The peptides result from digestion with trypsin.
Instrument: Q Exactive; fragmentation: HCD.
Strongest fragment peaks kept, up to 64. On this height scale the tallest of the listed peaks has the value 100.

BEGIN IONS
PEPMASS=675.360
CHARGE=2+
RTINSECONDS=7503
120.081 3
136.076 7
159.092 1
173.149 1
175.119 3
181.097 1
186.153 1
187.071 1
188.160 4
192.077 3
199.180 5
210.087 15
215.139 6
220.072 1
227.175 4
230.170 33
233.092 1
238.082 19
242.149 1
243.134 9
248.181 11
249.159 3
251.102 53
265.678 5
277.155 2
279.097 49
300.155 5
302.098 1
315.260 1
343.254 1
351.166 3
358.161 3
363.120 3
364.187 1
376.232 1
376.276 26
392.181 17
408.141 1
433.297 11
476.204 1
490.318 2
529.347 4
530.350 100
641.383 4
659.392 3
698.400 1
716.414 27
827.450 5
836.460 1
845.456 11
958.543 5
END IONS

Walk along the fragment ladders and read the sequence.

The neutral mass calculated from the precursor m/z 675.360 and charge 2+ is 1348.705 Da.

The y ladder begins at 19.018 (water plus a proton) and is read from the C-terminus:
y1 376.276: +357.258 = K(+229.16)
y2 433.297: +57.021 = G
y3 530.350: +97.053 = P
y4 659.392: +129.042 = E
y5 716.414: +57.022 = G
y6 845.456: +129.042 = E
y7 958.543: +113.087 = L/I
From the final y ion to the whole peptide (MH+): 391.17 = a stretch that the mass alone does not identify

Reading the b ions from the N-terminus, with a proton (1.007) as the start:
b2 279.097: +278.090 = a gap that fits D + Y, or F + M, or M + M(+15.99) (order open)
b3 392.181: +113.084 = L/I

So far the sequence reads [gap 278.090]LLEGEPGK(+229.16), with masses in place of the unread parts. I and L are not distinguished.

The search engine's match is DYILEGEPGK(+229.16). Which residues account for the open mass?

DY weighs 278.090, for the gap of 278.090.
Calculated mass 1348.708 Da; observed 1348.705 Da.

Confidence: confident
Fragment ions:
ion	m/z
Imm-Y	136.076
int(EG)	187.071
int(IL-CO)	199.180
int(LE-CO)	215.139
int(IL)	227.175
cleaved tag	230.170
int(LE)	243.134
int(YI-CO)	249.159
a2	251.102
int(YI)	277.155
b2	279.097
int(LEG)	300.155
a3	364.187
y1	376.276
b3	392.181
y2	433.297
y3	530.350
y4-H2O	641.383
y4	659.392
y5-H2O	698.400
y5	716.414
y6-H2O	827.450
y6	845.456
y7	958.543